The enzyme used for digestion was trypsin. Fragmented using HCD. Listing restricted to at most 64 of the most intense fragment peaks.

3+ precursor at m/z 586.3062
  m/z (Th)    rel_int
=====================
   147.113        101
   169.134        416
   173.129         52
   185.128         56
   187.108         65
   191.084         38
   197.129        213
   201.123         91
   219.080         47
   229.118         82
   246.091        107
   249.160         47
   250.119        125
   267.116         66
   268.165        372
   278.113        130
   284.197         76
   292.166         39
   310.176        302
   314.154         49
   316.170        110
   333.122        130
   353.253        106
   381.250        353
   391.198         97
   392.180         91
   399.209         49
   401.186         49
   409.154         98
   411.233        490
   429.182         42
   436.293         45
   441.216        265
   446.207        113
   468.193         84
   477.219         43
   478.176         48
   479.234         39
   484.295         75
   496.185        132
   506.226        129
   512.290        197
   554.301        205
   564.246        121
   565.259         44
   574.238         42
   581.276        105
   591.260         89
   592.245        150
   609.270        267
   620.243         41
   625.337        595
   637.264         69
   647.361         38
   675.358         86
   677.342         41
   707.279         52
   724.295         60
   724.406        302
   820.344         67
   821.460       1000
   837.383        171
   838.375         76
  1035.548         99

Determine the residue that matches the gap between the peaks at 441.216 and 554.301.
For a gap of 113.085, the match is leucine or isoleucine (L/I), with residue mass 113.084.

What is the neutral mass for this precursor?
M = (m/z − 1.00728) × 3 = 1755.897 Da.

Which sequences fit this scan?
ISMNYLDVPVALMYK
Assignment confidence: 99%

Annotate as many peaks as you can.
[(147.113, "y1"), (169.134, "internal VP-28"), (173.129, "a2"), (185.128, "internal AL"), (191.084, "internal SM-28"), (197.129, "internal VP"), (201.123, "b2"), (219.080, "internal SM"), (229.118, "internal LD"), (246.091, "internal MN"), (250.119, "internal NY-28"), (268.165, "internal PVA"), (278.113, "internal NY"), (284.197, "internal VAL"), (292.166, "y2-18"), (310.176, "y2"), (314.154, "b3-18"), (316.170, "internal ALM"), (333.122, "internal SMN"), (381.250, "internal PVAL"), (391.198, "internal NYL"), (392.180, "internal YLD"), (409.154, "internal MNY"), (411.233, "y7^2"), (429.182, "b4-17"), (441.216, "y3"), (446.207, "b4"), (479.234, "internal ALMY"), (496.185, "internal SMNY"), (506.226, "internal NYLD"), (512.290, "internal PVALM"), (554.301, "y4"), (581.276, "a5"), (591.260, "b5-18"), (592.245, "b5-17"), (609.270, "b5"), (625.337, "y5"), (675.358, "internal PVALMY"), (724.406, "y6"), (821.460, "y7"), (837.383, "b7"), (1035.548, "y9")]